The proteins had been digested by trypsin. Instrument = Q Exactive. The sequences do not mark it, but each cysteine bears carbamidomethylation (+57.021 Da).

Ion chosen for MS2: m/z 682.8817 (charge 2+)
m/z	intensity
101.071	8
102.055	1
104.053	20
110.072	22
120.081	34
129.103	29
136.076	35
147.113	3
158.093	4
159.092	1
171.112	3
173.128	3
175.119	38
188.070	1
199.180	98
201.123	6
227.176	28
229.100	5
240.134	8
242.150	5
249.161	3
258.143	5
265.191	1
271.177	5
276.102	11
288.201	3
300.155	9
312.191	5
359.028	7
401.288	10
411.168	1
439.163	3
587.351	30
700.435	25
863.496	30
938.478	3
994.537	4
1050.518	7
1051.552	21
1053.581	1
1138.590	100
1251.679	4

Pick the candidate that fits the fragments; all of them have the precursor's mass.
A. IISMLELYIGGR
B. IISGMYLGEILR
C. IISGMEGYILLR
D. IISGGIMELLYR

Choice B, IISGMYLGEILR. b and y ion matches: 5 for A, 11 for B, 9 for C and 6 for D.

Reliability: secure
Annotated peaks:
immonium E	102.055
immonium M	104.053
immonium Y	136.076
y1-NH3	158.093
LG internal	171.112
IS-CO internal	173.128
y1	175.119
a2	199.180
IS internal	201.123
b2	227.176
ISG-H2O internal	240.134
ISG internal	258.143
y2-NH3	271.177
SGM internal	276.102
y2	288.201
LGE internal	300.155
y3	401.288
SGMY internal	439.163
y5	587.351
y6	700.435
y7	863.496
y8	994.537
y9	1051.552
y10	1138.590
y11	1251.679